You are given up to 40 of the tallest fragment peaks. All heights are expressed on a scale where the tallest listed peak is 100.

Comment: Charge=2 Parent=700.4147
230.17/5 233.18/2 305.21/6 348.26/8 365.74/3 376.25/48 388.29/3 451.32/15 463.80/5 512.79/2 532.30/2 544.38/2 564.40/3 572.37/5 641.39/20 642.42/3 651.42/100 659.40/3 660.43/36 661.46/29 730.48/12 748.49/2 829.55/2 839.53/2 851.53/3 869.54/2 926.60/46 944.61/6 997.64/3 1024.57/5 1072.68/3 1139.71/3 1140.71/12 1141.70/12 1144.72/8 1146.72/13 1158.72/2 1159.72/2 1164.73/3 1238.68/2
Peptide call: [+304.2071]-APVS[+79.9663]PLK[+304.2071]
Confidence in the match: 99%
Modifications: a TMTpro tag on the N-terminus, phosphorylation on S4 and a TMTpro tag on K7 | Chemical formula: C49[13C]14H109N10[15N]4O18P | Calculated mass: 1398.8133 Da | Mass error: +1.1 ppm | Matched intensity: 71% | Bond coverage: 5 of 6 | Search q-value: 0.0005 | Source protein: Ribosomal protein S6 kinase beta-2 (RPS6KB2, Q9UBS0) | Location: 420-426 | Taxon: Homo sapiens | Stretches of unproven order: P2-V3
Ions assigned: 305.21 cleaved tag | 348.26 a1 | 365.74 y4-98^2 | 376.25 b1 | 451.32 y1 | 463.80 y6-98^2 | 512.79 y6^2 | 544.38 a3 | 564.40 y2 | 572.37 b3 | 641.39 b4-98 | 651.42 p-98^2 | 661.46 y3 | 730.48 y4-98 | 829.55 y5-98 | 851.53 b6-98 | 926.60 y6-98 | 1024.57 y6

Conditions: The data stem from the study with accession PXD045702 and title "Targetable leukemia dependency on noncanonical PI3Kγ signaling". The sample derives from Homo sapiens. Sample conditions: extract: phosphopeptide enrichment (Fe-NTA). Digestion: trypsin. Instrument and fragmentation method: Orbitrap Fusion Lumos, HCD.